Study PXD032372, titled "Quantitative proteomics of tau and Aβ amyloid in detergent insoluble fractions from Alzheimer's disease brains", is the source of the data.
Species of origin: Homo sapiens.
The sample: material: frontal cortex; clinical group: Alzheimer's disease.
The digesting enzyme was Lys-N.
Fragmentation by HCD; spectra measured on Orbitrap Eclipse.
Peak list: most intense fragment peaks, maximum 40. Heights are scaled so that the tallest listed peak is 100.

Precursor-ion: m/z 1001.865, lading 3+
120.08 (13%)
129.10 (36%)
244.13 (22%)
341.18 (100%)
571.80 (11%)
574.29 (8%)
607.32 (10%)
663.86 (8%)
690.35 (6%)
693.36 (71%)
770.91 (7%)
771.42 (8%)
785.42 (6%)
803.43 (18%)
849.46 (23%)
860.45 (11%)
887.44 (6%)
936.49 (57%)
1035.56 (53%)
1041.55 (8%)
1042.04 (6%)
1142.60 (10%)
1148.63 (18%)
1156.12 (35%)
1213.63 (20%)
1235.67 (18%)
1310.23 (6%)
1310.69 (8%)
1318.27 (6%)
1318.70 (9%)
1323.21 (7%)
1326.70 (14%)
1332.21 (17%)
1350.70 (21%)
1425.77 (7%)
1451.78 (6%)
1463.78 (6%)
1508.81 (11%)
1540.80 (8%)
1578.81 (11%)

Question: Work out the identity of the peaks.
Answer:
- y3 +PGA, 244.13
- y4 +P, 341.18
- y8, 693.36
- y9 +R, 849.46
- y10 +S, 936.49
- y11 +V, 1035.56
- y12 +L, 1148.63
- y13 +S, 1235.67
- y14 +D, 1350.70
- y15 +L, 1463.78
- y16 +D, 1578.81
- b6, 690.35
- b7 +L, 803.43
- b8 +G, 860.45
- b11^2 +PNA, 571.80
- b12 +A, 1213.63
- b12^2, 607.32
- b13 +L, 1326.70
- b13^2, 663.86
- b14 +V, 1425.77
- b15 +D, 1540.80
- b15^2, 770.91
- b22^2, 1156.12
- b26^2, 1332.21
- b7-H2O, 785.42
- b26-H2O^2, 1323.21
- int PESFL, 574.29
- imm(F), 120.08

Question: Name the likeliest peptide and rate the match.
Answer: KTPESFLGPNAALVDLDSLVSRPGPTPPGA (confident, 99%)

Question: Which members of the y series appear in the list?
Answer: y3, y4, y8, y9, y10, y11, y12, y13, y14, y15 and y16.

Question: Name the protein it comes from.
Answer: Epsin-1 (EPN1, Q9Y6I3), residues 469 to 498.

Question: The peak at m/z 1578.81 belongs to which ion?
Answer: At m/z 1578.81 the ion is y16, which denotes the last 16 residues (DLDSLVSRPGPTPPGA), charge 1+.